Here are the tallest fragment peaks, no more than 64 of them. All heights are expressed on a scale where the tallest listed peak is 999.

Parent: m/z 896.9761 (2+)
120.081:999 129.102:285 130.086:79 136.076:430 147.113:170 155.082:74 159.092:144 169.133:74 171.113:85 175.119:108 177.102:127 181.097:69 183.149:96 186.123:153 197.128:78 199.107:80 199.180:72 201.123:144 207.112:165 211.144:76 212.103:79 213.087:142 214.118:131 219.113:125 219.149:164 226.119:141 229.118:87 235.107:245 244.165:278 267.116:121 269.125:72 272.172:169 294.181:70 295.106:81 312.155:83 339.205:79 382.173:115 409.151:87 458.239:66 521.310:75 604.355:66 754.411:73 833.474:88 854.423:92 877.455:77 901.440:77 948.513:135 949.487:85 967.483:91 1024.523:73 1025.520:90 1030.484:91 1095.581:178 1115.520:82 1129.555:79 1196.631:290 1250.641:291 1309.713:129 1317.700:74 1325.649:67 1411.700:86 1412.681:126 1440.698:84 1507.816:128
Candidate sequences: {"FVGTASADVDLLGMVGIK": "60%", "something else": "40%"}
Measured neutral mass: 1791.938 Da
Peak assignments: imm F = 120.08 | y1-H2O = 129.10 | y1 = 147.11 | a2 = 219.15 | y1-NH3 = 130.09 | y13 = 1317.70 | b5-H2O = 458.24 | y6 = 604.36

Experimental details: The digestion used trypsin. Which instrument and fragmentation? Q Exactive HF and HCD.